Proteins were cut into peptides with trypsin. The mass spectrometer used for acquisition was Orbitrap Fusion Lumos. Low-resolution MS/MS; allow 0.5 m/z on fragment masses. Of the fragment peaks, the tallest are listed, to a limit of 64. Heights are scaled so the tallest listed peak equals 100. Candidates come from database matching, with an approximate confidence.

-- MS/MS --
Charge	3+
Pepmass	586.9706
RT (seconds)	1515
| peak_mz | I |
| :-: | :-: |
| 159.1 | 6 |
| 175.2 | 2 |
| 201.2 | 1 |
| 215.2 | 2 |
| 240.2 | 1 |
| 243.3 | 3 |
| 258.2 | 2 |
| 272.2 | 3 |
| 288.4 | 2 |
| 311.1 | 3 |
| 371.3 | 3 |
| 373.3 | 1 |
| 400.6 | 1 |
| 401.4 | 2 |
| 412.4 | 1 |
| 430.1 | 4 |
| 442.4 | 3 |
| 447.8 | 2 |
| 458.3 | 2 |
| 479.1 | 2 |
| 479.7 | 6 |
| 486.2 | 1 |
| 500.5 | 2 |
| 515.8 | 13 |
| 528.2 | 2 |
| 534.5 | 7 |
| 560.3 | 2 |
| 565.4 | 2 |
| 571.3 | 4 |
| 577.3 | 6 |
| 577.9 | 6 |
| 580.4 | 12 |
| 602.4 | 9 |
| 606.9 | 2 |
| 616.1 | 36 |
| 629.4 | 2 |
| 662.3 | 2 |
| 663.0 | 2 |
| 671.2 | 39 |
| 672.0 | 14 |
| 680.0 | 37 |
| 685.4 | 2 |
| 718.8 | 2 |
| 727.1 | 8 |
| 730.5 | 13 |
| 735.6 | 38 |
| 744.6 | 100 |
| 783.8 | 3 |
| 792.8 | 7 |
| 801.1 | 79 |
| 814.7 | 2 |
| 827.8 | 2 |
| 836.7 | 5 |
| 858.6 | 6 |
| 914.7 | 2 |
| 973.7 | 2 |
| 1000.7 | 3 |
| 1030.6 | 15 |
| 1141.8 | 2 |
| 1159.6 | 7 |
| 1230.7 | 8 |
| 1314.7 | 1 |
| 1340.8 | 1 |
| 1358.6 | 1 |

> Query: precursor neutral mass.
In daltons, 1757.890, from (m/z − 1.00728) × 3.

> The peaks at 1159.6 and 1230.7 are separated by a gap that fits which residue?
Subtraction gives 71.1, which matches the residue mass of alanine (A) (71.0).

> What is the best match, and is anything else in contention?
SAIEQAEGDKQSNIIR (confidence 99%)

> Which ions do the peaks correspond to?
b2 159.1, y4^2 258.2, b3 272.2, y2 288.4, b9-18^2 442.4, y10^2 580.4, y5 602.4, y11-18^2 606.9, y11^2 616.1, y12^2 or b13^2 680.0, y6 730.5, y13^2 744.6, y14^2 801.1, y15^2 836.7, y7 858.6, y8 973.7, y9 1030.6, y10 1159.6, y11 1230.7

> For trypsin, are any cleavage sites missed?
No cut occurred after K10, so the count is 1.

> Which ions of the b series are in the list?
b2 and b3.